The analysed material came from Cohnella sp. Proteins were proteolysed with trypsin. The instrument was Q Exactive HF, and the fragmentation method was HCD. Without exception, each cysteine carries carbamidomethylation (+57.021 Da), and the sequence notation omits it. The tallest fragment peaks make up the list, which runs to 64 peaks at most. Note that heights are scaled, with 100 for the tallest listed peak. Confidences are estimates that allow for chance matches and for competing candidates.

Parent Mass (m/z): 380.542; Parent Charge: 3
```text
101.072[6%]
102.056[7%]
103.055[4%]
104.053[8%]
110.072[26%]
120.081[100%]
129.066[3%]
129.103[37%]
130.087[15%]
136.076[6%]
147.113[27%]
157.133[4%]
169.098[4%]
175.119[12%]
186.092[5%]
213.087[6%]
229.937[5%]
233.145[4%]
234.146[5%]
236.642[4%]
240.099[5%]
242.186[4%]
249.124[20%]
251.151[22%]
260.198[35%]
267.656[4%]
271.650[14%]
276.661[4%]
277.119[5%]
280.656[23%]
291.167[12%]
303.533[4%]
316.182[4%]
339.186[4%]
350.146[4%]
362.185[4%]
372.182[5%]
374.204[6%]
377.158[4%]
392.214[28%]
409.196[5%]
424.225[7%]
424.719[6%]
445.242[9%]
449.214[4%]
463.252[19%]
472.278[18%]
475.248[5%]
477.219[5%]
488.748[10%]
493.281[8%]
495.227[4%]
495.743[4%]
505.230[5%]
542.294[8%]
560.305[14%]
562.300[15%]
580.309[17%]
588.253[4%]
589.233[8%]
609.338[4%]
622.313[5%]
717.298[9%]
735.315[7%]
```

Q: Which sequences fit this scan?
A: LHELSPATGSK
Posterior probability: 99%
Close rivals: nothing close

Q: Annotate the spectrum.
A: y1 = 147.113 | y2 = 234.146 | y3 = 291.167 | y4 = 392.214 | y5 = 463.252 | y6 = 560.305 | y6(2+) = 280.656 | b2 = 251.151 | b4 = 493.281 | b5 = 580.309 | b6(2+) = 339.186 | y1-18 = 129.103 | y1-17 = 130.087 | y4-18 = 374.204 | y6-18 = 542.294 | y6-18(2+) = 271.650 | b3-18 = 362.185 | b5-18 = 562.300 | E immonium = 102.056 | H immonium = 110.072

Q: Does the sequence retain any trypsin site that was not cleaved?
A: Zero.

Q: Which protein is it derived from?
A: Large ribosomal subunit protein uL15 (rplO, A0ABT6T9G5, Cohnella hashimotonis), residues 3 to 13.